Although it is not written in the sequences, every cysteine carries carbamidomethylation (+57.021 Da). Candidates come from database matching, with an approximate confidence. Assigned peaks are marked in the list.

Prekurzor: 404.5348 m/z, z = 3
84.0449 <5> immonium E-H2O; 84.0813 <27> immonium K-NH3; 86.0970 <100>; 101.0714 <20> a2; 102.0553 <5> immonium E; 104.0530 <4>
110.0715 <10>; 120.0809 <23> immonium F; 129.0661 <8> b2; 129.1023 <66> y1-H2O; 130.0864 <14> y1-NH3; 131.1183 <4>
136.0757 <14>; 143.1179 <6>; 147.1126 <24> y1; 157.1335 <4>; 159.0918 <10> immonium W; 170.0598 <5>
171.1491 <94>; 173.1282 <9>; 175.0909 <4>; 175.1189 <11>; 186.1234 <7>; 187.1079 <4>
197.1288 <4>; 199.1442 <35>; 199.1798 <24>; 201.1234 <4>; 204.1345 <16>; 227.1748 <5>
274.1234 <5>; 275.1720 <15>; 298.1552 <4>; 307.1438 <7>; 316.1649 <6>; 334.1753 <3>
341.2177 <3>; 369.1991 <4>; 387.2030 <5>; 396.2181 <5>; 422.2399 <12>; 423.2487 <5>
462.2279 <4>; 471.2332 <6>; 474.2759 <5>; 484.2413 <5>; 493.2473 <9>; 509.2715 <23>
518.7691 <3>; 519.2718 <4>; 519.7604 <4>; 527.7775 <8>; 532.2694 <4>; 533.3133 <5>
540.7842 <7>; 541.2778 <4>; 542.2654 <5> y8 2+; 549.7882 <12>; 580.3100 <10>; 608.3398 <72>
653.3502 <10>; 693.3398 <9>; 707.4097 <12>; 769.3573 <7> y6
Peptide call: GAWKECFSVK (probable)
Modifications: only the fixed ones; Calculated mass: 1210.5805 Da; Matched intensity: 25%; Cleavages seen: 3 of 9; Protein's organism: Nasonia vitripennis; Measured neutral mass: 1210.583 Da; Residues whose order the peaks leave open: G1-A2, W3-K4, E5-V9
Probably mixed in: VVVSFAGK [z=2] - 199.1442 [b2] | 204.1345 [y2] | 275.1720 [y3] | 422.2399 [y4] | 509.2715 [y5] | 608.3398 [y6] | 707.4097 [y7]

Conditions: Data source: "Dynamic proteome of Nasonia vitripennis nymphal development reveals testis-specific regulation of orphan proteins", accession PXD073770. Species: Nasonia vitripennis. Digestion: trypsin. Instrument: Q Exactive HF.